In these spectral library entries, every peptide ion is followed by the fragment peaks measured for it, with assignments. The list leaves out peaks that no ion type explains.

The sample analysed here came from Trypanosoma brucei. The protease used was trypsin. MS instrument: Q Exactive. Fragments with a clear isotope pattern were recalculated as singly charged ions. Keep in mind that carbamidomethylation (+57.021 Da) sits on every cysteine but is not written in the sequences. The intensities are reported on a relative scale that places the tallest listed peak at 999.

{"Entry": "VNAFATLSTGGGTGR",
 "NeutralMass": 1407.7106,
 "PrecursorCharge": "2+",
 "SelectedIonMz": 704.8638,
 "mz": [120.0812, 175.1197, 186.0878, 214.1191, 219.1133, 285.1563, 333.1552, 504.2542, 605.3001, 692.3337, 717.3945, 805.4209, 906.4657, 959.4874, 977.5012, 1124.5697, 1195.6139],
 "rel_int": [463, 251, 360, 618, 160, 600, 148, 263, 238, 942, 128, 537, 934, 129, 999, 457, 253],
 "assignment": ["Imm-F", "y1", "NA internal", "b2", "AF internal", "b3", "NAF internal", "y6", "y7", "y8", "b7", "y9", "y10", "y11-H2O", "y11", "y12", "y13"]}
Estimated probability: 99%

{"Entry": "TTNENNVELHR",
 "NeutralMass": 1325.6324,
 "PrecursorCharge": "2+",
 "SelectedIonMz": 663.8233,
 "mz": [110.0717, 175.1195, 203.1031, 312.1784, 425.2624, 767.4144, 881.4573, 1010.4914, 1124.5377],
 "rel_int": [499, 999, 307, 595, 562, 612, 966, 360, 504],
 "assignment": ["Imm-H", "y1", "b2", "y2", "y3", "y6", "y7", "y8", "y9"]}
Estimated probability: 99%

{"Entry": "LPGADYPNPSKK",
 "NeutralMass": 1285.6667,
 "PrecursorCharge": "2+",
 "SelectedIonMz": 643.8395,
 "mz": [129.1027, 130.0867, 136.0760, 147.1128, 155.0818, 183.1495, 211.1441, 226.1182, 313.1866, 341.1461, 459.2960, 670.3891, 828.3970, 833.4499, 948.4757, 1019.5037, 1076.5372, 1155.5721, 1173.5927],
 "rel_int": [190, 74, 90, 92, 94, 84, 42, 75, 54, 178, 113, 253, 72, 229, 142, 46, 346, 77, 999],
 "assignment": ["y1-H2O", "y1-NH3", "Imm-Y", "y1", "PG internal", "a2", "b2", "PGA internal", "PSK internal", "PGAD internal", "y4", "y6", "b8", "y7", "y8", "y9", "y10", "y11-H2O", "y11"]}
Estimated probability: 99%